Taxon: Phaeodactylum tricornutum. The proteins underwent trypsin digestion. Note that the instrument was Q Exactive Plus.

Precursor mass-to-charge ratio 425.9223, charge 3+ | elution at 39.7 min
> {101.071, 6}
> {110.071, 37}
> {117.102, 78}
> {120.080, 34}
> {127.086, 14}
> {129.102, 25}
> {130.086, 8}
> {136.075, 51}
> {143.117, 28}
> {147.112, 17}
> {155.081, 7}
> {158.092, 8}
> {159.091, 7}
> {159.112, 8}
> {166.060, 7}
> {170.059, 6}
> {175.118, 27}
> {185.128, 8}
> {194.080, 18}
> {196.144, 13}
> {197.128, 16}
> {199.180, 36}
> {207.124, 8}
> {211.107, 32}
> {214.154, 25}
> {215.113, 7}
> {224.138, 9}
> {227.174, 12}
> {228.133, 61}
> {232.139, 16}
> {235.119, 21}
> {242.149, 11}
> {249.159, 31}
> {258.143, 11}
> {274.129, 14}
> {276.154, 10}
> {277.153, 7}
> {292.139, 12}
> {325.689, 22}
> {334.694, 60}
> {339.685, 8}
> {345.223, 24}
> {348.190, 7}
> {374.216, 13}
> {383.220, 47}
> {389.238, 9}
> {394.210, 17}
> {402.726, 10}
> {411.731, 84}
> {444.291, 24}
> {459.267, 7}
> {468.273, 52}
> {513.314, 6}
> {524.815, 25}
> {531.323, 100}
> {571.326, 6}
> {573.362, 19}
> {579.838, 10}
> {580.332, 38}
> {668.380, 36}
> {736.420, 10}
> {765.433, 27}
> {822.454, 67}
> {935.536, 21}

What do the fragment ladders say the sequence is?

The 3+ precursor ion, m/z 425.9223, has neutral mass 1274.745 Da.

Here is the y series, read from the C-terminus and starting from water plus a proton (19.018):
y1 175.118: +156.100 = R
y2 232.139: +57.021 = G
y3 345.223: +113.084 = L/I
y4 444.291: +99.068 = V
y5 531.323: +87.032 = S
y6 668.380: +137.057 = H
y7 765.433: +97.053 = P
y8 822.454: +57.021 = G
y9 935.536: +113.082 = L/I
What is left from the last y ion to MH+: 340.22 = residues not identified by this step

Result: [gap 340.22]LGPHSVLGR, incomplete where a mass is shown. L is written for L/I.

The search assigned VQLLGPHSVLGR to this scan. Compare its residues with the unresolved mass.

VQL weighs 340.211, for the gap of 340.22.
Whole peptide: calculated 1274.746 Da, measured 1274.745.

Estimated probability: 0.99
Annotated peaks:
531.323	y5
411.731	y8^2
822.454	y8
228.133	b2
334.694	y6^2
468.273	y9^2
383.220	y7^2
580.332	y11-17^2
110.071	imm(H)
668.380	y6
199.180	int LL-28
211.107	b2-17
175.118	y1
765.433	y7
524.815	y10^2
214.154	int QL-28
444.291	y4
345.223	y3
325.689	y6-18^2
235.119	int PH
935.536	y9
232.139	y2
127.086	int GP-28
374.216	y7-18^2
292.139	int GPH
227.174	int LL
242.149	int QL
579.838	y11-18^2
402.726	y8-18^2
207.124	int PH-28
158.092	y1-17
155.081	int GP
459.267	y9-18^2
215.113	y2-17
513.314	y5-18
101.071	imm(Q)
Probably mixed in: LYALLEK, 2+, precursor 425.26. Ions: y1 147.112, y2 276.154, b2 277.153, b3 348.190, y3 389.238, y5 573.362, y6 736.420